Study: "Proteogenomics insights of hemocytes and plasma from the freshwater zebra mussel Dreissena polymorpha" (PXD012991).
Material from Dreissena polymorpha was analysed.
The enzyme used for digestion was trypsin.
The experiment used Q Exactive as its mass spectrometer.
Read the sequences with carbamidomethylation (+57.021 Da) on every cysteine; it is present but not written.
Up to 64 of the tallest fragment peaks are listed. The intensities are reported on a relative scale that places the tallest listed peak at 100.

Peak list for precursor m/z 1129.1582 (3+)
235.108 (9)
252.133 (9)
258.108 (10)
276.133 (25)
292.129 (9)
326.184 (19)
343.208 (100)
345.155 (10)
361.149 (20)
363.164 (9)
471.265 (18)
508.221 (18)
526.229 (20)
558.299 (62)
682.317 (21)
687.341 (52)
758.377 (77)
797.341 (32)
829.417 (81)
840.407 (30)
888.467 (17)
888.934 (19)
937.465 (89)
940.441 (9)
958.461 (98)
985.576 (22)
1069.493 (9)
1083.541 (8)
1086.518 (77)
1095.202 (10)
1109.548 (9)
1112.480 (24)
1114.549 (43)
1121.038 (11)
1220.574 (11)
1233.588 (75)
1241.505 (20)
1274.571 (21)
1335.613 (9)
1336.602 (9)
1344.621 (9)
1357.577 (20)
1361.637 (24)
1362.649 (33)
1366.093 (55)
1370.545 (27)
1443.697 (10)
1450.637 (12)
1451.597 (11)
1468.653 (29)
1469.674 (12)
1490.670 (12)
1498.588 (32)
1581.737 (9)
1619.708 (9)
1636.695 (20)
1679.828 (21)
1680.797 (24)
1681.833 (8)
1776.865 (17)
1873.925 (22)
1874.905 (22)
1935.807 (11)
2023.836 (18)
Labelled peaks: 343.208 [y3] | 471.265 [y4] | 558.299 [y5] | 687.341 [y6] | 758.377 [y7] | 829.417 [y8] | 958.461 [y9] | 1086.518 [y10] | 1233.588 [y11] | 1361.637 [y12] | 1490.670 [y13] | 1619.708 [y14] | 326.184 [y3-NH3] | 940.441 [y9-H2O] | 1069.493 [y10-NH3] | 1344.621 [y12-NH3] | 235.108 [FS internal] | 258.108 [EQ internal] | 276.133 [QF internal] | 292.129 [YQ internal] | 526.229 [FSYQ internal] | 682.317 [PPRTDD internal] | 1362.649 [y12 iso1]
Matches:
#1 AFSYQPPRTDDDDEEEEQFQEAAESQPAR, probable
Elemental formula: C142H205N39O58
Calculated mass: 3384.4291 Da
Precursor error: +7.0 ppm
Bonds covered: 12 of 28
Observed mass: 3384.453 Da